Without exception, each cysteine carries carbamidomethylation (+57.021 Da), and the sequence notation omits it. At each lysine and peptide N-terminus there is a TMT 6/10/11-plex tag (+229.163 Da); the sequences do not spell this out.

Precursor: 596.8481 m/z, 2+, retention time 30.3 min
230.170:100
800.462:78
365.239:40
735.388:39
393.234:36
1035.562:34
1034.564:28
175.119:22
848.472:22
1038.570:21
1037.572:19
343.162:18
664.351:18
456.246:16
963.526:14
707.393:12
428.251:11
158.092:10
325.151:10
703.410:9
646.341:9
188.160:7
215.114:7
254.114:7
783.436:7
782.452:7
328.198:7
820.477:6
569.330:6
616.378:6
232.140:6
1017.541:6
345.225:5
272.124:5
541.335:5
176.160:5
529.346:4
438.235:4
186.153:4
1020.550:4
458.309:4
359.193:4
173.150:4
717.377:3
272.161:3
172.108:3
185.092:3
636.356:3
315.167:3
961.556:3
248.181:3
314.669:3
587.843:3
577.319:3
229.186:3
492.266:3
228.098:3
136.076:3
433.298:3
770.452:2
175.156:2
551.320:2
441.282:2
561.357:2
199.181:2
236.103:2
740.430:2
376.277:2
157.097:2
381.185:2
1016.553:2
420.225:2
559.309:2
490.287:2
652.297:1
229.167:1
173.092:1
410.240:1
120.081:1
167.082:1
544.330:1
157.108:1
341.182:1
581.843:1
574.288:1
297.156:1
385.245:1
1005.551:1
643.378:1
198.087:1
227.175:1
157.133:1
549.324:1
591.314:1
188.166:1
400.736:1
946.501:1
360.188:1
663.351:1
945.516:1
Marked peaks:
| m/z | ion |
|---|---|
| 175.119 | y1 |
| 232.140 | y2 |
| 345.225 | y3 |
| 458.309 | y4 |
| 529.346 | y5 |
| 616.378 | y6 |
| 703.410 | y7 |
| 800.462 | y8 |
| 400.736 | y8^2 |
| 393.234 | b1 |
| 490.287 | b2 |
| 577.319 | b3 |
| 664.351 | b4 |
| 735.388 | b5 |
| 848.472 | b6 |
| 961.556 | b7 |
| 157.108 | y1-18 |
| 158.092 | y1-17 |
| 215.114 | y2-17 |
| 328.198 | y3-17 |
| 441.282 | y4-17 |
| 782.452 | y8-18 |
| 783.436 | y8-17 |
| 559.309 | b3-18 |
| 646.341 | b4-18 |
| 717.377 | b5-18 |
| 365.239 | a1 |
| 549.324 | a3 |
| 636.356 | a4 |
| 707.393 | a5 |
| 820.477 | a6 |
| 587.843 | precursor-18^2 |
| 157.097 | int. PS-28 |
| 167.082 | int. PS-18 |
| 185.092 | int. PS |
| 199.181 | int. LL-28 |
| 227.175 | int. LL |
| 254.114 | int. PSS-18 |
| 272.124 | int. PSS |
| 272.161 | int. SAL |
| 343.162 | int. PSSA |
| 359.193 | int. SSAL |
| 385.245 | int. SALL |
| 456.246 | int. PSSAL |
| 569.330 | int. PSSALL |
| 136.076 | immonium Y |
| 230.170 | whole tag |
Peptide: YPSSALLGR
Est. probability: 99%
Mods: only the fixed ones
Elemental formula: C51[13C]4H90N13[15N]O15
Matched intensity: 69%
Backbone bonds with an ion: 8 of 8
Measured neutral mass: 1191.682 Da

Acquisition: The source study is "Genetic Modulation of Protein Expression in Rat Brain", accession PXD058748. Sample from Rattus norvegicus. Digestion was done with trypsin. Instrument: Orbitrap Fusion (fragmentation by HCD).